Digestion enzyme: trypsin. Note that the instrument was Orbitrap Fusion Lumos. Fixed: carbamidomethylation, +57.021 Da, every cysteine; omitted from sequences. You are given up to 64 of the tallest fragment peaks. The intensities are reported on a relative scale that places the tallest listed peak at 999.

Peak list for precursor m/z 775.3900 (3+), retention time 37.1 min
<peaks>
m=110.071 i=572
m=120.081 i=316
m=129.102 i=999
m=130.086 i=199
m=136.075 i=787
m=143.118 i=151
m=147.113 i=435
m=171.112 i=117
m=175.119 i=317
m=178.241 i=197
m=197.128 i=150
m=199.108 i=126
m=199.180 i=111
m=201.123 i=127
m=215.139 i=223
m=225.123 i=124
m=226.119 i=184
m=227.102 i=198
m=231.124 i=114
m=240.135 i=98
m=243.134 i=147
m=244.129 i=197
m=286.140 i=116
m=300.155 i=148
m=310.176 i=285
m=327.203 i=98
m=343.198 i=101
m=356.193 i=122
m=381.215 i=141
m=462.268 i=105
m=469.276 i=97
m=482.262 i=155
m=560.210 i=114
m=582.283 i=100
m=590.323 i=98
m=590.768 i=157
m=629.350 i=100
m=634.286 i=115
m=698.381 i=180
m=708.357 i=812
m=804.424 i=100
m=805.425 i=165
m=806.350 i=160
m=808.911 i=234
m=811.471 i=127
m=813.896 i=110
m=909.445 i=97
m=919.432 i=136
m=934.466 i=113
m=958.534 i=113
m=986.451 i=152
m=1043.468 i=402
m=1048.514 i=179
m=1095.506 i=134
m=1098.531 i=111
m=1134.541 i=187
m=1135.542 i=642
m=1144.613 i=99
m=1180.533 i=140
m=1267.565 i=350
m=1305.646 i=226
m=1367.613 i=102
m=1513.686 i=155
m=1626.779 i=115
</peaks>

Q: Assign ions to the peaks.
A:
129.10,y1-H2O
708.36,y6
136.08,immonium Y
110.07,immonium H
147.11,y1
1043.47,y9
1267.57,y11
120.08,immonium F
310.18,y2
808.91,b15^2
130.09,y1-NH3
227.10,b2-NH3
244.13,b2
226.12,b2-H2O
698.38,b7
806.35,y7-NH3
590.77,y10^2
482.26,y4
1513.69,y13
986.45,y8
143.12,internal VA-CO
300.16,b6^2
381.22,y3
1180.53,y10
811.47,b8
199.11,b4-NH3^2
356.19,internal VAAN
171.11,internal VA
286.14,internal DVA
634.29,y11^2
1626.78,y14
958.53,b9
1098.53,y20^2
813.90,y14^2
343.20,b3
582.28,b6-NH3
327.20,internal NVL

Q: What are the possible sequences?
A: KDVAANVLFVSHGYDPETAYK
Confidence in the match: 99%
Lower-ranked matches: none in contention
Another precursor seems to contribute: ELGISNEDVQSLSR (2+, m/z 773.89): y1 175.12, b2 243.13, y4 462.27, y5 590.32, y7 804.42, y10 1134.54